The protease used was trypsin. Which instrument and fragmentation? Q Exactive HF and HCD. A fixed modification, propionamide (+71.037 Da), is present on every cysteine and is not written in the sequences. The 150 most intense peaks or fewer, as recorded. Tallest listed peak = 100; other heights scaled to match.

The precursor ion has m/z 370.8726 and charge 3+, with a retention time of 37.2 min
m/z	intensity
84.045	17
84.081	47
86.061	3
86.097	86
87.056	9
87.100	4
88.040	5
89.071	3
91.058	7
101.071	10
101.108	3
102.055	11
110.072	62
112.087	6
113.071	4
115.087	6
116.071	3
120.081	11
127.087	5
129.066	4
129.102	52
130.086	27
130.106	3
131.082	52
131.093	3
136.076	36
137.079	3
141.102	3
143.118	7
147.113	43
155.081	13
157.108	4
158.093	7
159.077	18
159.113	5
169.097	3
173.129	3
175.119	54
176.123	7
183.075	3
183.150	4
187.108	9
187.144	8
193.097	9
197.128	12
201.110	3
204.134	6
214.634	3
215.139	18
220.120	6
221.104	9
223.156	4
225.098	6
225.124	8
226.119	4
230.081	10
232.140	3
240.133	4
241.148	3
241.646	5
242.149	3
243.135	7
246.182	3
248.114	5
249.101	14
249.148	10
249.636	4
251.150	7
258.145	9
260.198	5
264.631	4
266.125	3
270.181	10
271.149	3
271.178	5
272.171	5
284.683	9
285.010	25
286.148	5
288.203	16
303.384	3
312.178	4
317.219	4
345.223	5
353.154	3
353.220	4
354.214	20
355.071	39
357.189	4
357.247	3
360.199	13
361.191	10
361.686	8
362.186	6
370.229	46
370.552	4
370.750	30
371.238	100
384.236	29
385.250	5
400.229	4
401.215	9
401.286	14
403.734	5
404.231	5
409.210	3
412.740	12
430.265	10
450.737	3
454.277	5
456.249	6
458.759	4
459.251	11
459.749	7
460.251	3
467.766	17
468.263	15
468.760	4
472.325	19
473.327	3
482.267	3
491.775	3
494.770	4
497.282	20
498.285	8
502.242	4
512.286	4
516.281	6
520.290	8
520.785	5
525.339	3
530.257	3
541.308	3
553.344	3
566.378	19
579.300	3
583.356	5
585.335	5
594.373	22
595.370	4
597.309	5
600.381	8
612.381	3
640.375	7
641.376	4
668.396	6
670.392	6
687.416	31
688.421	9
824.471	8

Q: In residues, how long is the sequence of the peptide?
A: It contains 10 residues.

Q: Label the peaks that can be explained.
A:
m/z 175.119: y1
m/z 288.203: y2
m/z 401.286: y3
m/z 472.325: y4
m/z 600.381: y5
m/z 687.416: y6
m/z 824.471: y7
m/z 412.740: y7++
m/z 512.286: y9++
m/z 159.077: b2
m/z 157.108: y1-H2O
m/z 158.093: y1-NH3
m/z 271.178: y2-NH3
m/z 583.356: y5-NH3
m/z 670.392: y6-NH3
m/z 403.734: y7-H2O++
m/z 404.231: y7-NH3++
m/z 467.766: y8-H2O++
m/z 131.082: a2
m/z 353.154: internal QHS
m/z 84.045: Q-NH3 immonium
m/z 86.097: L/I immonium
m/z 101.071: Q immonium
m/z 110.072: H immonium
m/z 112.087: R-NH3 immonium
m/z 87.100: L/I immonium isotope
m/z 176.123: y1 isotope
m/z 473.327: y4 isotope
m/z 688.421: y6 isotope

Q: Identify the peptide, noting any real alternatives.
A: SAQHSQALLR
Confidence: almost certain, 99%

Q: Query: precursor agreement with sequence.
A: theoretical_mz=370.8720; error=+1.6 ppm.

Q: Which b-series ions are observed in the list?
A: b2.